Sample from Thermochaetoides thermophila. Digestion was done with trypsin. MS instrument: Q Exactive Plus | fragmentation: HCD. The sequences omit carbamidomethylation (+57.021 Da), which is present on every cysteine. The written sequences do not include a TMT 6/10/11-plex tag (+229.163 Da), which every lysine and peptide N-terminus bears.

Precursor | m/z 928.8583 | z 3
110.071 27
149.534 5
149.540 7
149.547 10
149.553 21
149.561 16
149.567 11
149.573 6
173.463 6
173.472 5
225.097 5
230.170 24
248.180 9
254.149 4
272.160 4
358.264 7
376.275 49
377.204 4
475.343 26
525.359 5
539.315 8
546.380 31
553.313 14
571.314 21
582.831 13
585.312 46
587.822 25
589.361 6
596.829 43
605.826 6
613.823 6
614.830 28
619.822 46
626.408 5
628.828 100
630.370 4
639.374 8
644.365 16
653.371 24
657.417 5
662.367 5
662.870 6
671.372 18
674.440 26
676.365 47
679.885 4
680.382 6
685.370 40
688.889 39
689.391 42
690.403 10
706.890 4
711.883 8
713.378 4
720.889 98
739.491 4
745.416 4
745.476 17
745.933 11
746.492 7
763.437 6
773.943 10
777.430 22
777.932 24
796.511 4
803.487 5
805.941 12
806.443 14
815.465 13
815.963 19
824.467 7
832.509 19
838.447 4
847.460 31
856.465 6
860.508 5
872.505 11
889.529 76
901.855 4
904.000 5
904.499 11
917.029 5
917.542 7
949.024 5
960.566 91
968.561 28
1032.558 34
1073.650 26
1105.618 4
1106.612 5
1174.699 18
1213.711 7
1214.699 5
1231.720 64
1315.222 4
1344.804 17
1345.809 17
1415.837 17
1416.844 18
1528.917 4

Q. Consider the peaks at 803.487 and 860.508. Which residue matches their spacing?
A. The peaks are 57.021 apart, matching glycine (G) with residue mass 57.021.

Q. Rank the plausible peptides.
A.
1) M(ox)VLTLGGDHSIAIGTIAGSAQAVK 99%

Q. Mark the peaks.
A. b10^2 = 628.83, b12^2 = 720.89, y8 = 960.57, y7 = 889.53, y11 = 1231.72, y1 = 376.28, b11-18^2 = 676.37, b10-18^2 = 619.82, b9^2 = 585.31, b11^2 = 685.37, b8 = 1032.56, b15-18^2 = 847.46, y3 = 546.38, b8-64 = 968.56, Imm-H = 110.07, y4 = 674.44, y2 = 475.34, y9 = 1073.65, cleaved tag = 230.17, b13^2 iso1 = 777.93, b13^2 = 777.43, y6 = 832.51, y10 = 1174.70, y13 iso1 = 1416.84, y12 iso1 = 1345.81, y12 = 1344.80, y13 = 1415.84, y5 = 745.48, b14^2 iso1 = 806.44, b14^2 = 805.94, y7-17 = 872.51, b16-18^2 iso1 = 904.50, b4 = 690.40, b12-18^2 = 711.88, y11-18 = 1213.71, y1-18 = 358.26, b3 = 589.36, b15^2 = 856.47, b5 = 803.49, b3-64 = 525.36, int. HS = 225.10, y4-17 = 657.42, b16-18^2 = 904.00, b4-64 = 626.41, y11-17 = 1214.70, b6 = 860.51, int. TLG = 272.16, b9-64 = 1105.62, b1 = 377.20, b5-64 = 739.49, b6-64 = 796.51, int. TLG-18 = 254.15, y14 = 1528.92

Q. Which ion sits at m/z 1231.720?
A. You are looking at y11 at m/z 1231.720, which corresponds to the last 11 residues (GTIAGSAQAVK), charge 1+.

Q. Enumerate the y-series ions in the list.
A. y1, y2, y3, y4, y5, y6, y7, y8, y9, y10, y11, y12, y13 and y14.